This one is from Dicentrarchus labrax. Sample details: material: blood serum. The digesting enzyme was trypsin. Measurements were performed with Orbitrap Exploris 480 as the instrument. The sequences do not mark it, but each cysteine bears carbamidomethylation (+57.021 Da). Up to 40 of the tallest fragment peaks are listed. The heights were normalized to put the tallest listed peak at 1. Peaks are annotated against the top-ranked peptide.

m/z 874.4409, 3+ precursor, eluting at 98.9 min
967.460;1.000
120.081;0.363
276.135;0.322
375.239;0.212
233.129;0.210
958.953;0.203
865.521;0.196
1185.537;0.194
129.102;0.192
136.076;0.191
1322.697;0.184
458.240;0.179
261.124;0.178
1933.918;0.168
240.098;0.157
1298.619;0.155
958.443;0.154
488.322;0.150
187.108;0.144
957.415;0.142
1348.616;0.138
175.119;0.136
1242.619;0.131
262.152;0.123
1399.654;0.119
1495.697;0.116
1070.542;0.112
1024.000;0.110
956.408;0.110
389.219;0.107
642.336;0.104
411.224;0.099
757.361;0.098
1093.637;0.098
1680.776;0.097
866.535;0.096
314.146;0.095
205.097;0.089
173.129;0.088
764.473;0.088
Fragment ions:
411.224	y3 +YTK
1348.616	y11
1495.697	y12 +F
1680.776	y14 +GQ
1933.918	y17 +PGV
967.460	y17(2+)
1024.000	y18(2+) +I
187.108	b2 +VS
129.102	y1-H2O
958.443	y17-H2O(2+)
958.953	y17-NH3(2+)
205.097	GF internal
276.135	QF internal
389.219	IGFA internal
120.081	imm(F)
136.076	imm(Y)
Putative peptide: VSIGFAIPGVGQFGFNFNDDKYTK (confidence 90%)
Modified residues: none
Monoisotopic mass: 2620.2962 Da
Explained intensity: 51%
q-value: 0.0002